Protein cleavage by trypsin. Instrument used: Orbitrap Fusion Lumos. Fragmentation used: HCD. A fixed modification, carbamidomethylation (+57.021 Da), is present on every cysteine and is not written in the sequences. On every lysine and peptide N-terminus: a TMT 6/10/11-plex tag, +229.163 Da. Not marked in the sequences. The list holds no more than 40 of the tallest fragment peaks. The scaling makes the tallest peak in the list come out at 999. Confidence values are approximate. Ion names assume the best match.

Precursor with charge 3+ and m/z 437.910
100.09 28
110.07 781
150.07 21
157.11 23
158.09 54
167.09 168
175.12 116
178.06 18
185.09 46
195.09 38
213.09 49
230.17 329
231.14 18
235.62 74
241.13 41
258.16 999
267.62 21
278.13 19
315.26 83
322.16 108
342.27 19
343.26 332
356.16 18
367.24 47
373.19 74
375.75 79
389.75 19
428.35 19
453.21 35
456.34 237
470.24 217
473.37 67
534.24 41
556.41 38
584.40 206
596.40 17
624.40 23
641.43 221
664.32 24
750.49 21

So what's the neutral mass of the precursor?
1310.708 Da, obtained as 3 × (m/z − 1.00728).

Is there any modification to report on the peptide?
Yes, it has oxidation on M8.

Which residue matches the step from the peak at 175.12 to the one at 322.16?
Here the gap is 147.04, a match for methionine (M) with oxidation with its residue mass of 147.04.

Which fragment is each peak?
y1 +R at 175.12 | y2 +M(+15.99) at 322.16 | y4 +PD at 534.24 | y4++ at 267.62 | b1 +I at 343.26 | b2 +L at 456.34 | b3 +Q at 584.40 | b4 +G at 641.43 | b5++ +H at 389.75 | y1-H2O at 157.11 | y1-NH3 at 158.09 | y2-CH4SO at 258.16 | y3-CH4SO at 373.19 | y4-CH4SO at 470.24 | y4-CH4SO++ at 235.62 | y6-CH4SO at 664.32 | b4-NH3 at 624.40 | a1 at 315.26 | a2 at 428.35 | a3 at 556.41 | int(GH-CO) at 167.09 | int(PD-CO) at 185.09 | int(GH) at 195.09 | int(PD) at 213.09 | immonium H at 110.07 | cleaved tag at 230.17

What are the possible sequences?
* ILQGHPDM(+15.99)R 0.99

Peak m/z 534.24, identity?
The peak at m/z 534.24 is y4: the last 4 residues (PDMR), charge 1+.

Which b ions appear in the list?
b1, b2, b3, b4 and b5.

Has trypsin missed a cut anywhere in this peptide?
Count: 0.

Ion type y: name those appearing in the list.
y1, y2 and y4.